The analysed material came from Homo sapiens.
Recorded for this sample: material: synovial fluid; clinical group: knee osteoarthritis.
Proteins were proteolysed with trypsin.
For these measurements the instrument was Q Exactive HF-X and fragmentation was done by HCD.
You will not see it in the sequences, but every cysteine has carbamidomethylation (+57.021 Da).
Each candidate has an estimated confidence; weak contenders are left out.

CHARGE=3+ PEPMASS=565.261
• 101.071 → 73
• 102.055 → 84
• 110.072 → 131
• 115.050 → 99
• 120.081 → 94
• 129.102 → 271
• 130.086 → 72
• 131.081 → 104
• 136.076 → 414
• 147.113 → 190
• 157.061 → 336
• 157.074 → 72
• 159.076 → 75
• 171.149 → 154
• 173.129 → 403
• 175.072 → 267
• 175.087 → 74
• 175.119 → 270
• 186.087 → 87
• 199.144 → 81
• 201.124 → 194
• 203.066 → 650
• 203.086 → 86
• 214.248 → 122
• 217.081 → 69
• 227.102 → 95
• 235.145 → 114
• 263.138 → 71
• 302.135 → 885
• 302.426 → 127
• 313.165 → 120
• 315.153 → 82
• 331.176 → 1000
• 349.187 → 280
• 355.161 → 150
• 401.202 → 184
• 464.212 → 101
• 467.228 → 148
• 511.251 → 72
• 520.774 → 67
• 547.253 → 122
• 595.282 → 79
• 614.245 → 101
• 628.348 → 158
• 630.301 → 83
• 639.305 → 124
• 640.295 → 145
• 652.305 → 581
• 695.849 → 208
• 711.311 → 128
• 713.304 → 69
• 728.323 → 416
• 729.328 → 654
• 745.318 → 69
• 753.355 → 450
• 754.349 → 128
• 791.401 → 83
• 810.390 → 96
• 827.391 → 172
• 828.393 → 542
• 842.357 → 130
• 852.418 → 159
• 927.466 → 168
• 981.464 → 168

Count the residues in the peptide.
A total of 15 residues.

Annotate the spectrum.
immonium Q (101.071) | immonium E (102.055) | immonium Y (136.076) | a2 (175.072) | y1 (175.119) | b2 (203.066) | int PEQ (355.161) | y3 (467.228) | int PEQGV (511.251) | y4 (595.282) | b6 (614.245) | int PEQGVE (640.295) | y5 (652.305) | b7 (713.304) | y6 (753.355) | b8 (842.357) | y7 (852.418) | y8 (981.464)

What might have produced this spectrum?
SDPEQGVEVTGQYER
Reliability: firm
Other possibilities: none close

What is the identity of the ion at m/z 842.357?
m/z 842.357 is due to b8, that is, the first 8 residues (SDPEQGVE), charge 1+.

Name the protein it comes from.
Inter-alpha-trypsin inhibitor heavy chain H4 (ITIH4, Q14624), residues 761 to 775.

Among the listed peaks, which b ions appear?
b2, b6, b7 and b8.

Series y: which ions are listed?
y1, y3, y4, y5, y6, y7 and y8.